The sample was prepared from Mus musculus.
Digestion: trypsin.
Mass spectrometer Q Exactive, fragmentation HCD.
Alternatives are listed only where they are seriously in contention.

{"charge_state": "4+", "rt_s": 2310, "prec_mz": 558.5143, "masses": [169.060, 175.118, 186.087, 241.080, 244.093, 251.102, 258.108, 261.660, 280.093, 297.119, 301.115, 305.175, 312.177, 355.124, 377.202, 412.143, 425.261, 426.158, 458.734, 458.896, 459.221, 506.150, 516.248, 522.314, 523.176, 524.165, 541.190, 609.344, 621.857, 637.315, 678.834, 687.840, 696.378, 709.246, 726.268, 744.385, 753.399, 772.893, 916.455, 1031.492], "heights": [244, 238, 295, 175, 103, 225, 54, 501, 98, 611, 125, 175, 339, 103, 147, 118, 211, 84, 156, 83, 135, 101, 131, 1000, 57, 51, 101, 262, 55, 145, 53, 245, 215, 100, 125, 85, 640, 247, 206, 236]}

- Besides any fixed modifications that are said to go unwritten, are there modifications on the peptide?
  Yes, the peptide bears a diglycine remnant of ubiquitin on K10.

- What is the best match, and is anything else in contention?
  EGQEDQGLTK(gg)DYGSSPLHR (99%)

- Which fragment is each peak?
  169.060 = b2-H2O; 175.118 = y1; 186.087 = internal-GQ; 244.093 = internal-DQ; 258.108 = internal-QE; 261.660 = y4++; 297.119 = b3-H2O; 301.115 = internal-DQG; 305.175 = y5++; 312.177 = y2; 377.202 = y7++; 425.261 = y3; 426.158 = b4-H2O; 458.734 = y8++; 458.896 = y11+++; 459.221 = internal-TK(gg)D; 516.248 = y9++; 522.314 = y4; 541.190 = b5-H2O; 609.344 = y5; 637.315 = y10++; 678.834 = y11-H2O++; 687.840 = y11++; 696.378 = y6; 726.268 = b7-H2O; 744.385 = y12++; 753.399 = y7; 772.893 = y13++; 916.455 = y8; 1031.492 = y9

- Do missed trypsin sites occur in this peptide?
  Zero.

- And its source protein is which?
  Polypyrimidine tract-binding protein 1 (Ptbp1, P17225), residues 443 to 461.